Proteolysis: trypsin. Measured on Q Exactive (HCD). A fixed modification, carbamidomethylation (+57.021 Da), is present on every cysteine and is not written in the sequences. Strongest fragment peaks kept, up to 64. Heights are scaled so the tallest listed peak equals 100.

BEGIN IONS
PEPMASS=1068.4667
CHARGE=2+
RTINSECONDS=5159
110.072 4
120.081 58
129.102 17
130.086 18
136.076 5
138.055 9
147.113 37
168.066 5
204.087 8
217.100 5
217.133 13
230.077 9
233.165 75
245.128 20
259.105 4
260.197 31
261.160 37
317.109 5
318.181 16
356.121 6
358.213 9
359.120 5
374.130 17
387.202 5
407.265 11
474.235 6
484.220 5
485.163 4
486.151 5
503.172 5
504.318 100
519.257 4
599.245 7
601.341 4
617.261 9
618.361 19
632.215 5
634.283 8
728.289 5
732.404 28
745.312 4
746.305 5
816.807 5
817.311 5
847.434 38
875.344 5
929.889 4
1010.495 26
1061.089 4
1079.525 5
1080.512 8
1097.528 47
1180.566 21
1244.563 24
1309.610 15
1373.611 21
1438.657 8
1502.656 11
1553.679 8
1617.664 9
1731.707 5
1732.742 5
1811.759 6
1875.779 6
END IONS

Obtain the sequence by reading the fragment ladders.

Precursor at m/z 1068.4667 and 2+, hence neutral mass 2134.919 Da.

y series, read from the C-terminus, starting from water plus a proton (19.018):
y1 147.113: +128.095 = K
y2 260.197: +113.084 = L/I
y3 407.265: +147.068 = F
y4 504.318: +97.053 = P
y5 618.361: +114.043 = N
y6 732.404: +114.043 = N
y7 847.434: +115.030 = D
y8 1010.495: +163.061 = Y
y9 1097.528: +87.033 = S
y10 1244.563: +147.035 = M(+15.99)
y11 1373.611: +129.048 = E
y12 1502.656: +129.045 = E
y13 1617.664: +115.008 = D
y14 1731.707: +114.043 = N
y16 1875.779: +144.072 = a gap (could be G + S, in either order)
Spacing between the final y ion and MH+: 260.15 = a gap (could be F + L/I, in either order)

b ladder as read from the N-terminus, with a proton (1.007) as the base:
b2 261.160: +260.153 = a gap (could be F + L/I, in either order)
b3 318.181: +57.021 = G
b5 519.257: +201.076 = a gap (could be N + S, in either order)
b6 634.283: +115.026 = D

The complement of y 1731.707 lies 87.05 from b 318.181: S

Partial sequence: [gap 260.153]GSNDEEM(ox)SYDNNPFLK. I and L are not distinguished.

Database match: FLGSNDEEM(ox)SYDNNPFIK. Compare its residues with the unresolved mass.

260.153 Da is FL, whose residues add up to 260.152.
Peptide mass: 2134.915 Da (calculated).

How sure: 0.99
What each peak is: 147.11 -> y1, 260.20 -> y2, 407.27 -> y3, 504.32 -> y4, 618.36 -> y5, 732.40 -> y6, 847.43 -> y7, 1010.50 -> y8, 1097.53 -> y9, 1244.56 -> y10, 1373.61 -> y11, 1502.66 -> y12, 1617.66 -> y13, 1731.71 -> y14, 1875.78 -> y16, 261.16 -> b2, 318.18 -> b3, 519.26 -> b5, 634.28 -> b6, 129.10 -> y1-18, 130.09 -> y1-17, 1079.53 -> y9-18, 1180.57 -> y10-64, 1309.61 -> y11-64, 1438.66 -> y12-64, 1553.68 -> y13-64, 387.20 -> b4-18, 617.26 -> b6-17, 745.31 -> b7-18, 746.31 -> b7-17, 875.34 -> b8-17, 233.17 -> a2, 217.13 -> internal PF-28, 230.08 -> internal ND, 245.13 -> internal PF, 259.11 -> internal GSN, 317.11 -> internal SND, 358.21 -> internal PFI, 359.12 -> internal NDE, 374.13 -> internal GSND, 120.08 -> immonium F, 136.08 -> immonium Y